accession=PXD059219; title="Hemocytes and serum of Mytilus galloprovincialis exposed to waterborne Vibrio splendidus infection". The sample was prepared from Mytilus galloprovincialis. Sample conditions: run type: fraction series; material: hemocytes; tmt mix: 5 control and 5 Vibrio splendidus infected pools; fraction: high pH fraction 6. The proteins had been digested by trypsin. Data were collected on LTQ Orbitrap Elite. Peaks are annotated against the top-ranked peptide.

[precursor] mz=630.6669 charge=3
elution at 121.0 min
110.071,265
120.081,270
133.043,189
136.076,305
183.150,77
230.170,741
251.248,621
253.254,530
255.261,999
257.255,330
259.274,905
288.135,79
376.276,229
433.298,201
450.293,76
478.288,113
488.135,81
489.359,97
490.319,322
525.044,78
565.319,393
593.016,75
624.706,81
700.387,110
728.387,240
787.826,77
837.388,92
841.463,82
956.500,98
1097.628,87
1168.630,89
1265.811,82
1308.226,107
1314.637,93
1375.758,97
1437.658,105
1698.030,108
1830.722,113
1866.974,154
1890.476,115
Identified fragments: y(1) (376.276), y(2) (490.319), b(2) (478.288), b(3) (565.319), b(4) (728.387), b(5) (841.463), b(6) (956.500), a(2) (450.293), a(4) (700.387), Imm-F (120.081), Imm-C(cam) (133.043), Imm-Y (136.076), tag ion (230.170)
Top hit: [TMT6plex]-TFSYIDGC[Carbamidomethyl]NLNK[TMT6plex]
Probability: 99%
PTMs: a TMT 6/10/11-plex tag on the N-terminus, carbamidomethylation on C8 and a TMT 6/10/11-plex tag on K12
Error: +1.6 ppm
Bonds covered: 7 of 11
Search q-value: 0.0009
Source protein: Uncharacterized protein (MGAL_10B054671, A0A8B6E647)
Position in protein: 2190-2201
Neutral mass: 1888.979 Da
Residues the ladder does not order: T1-F2, G7-L10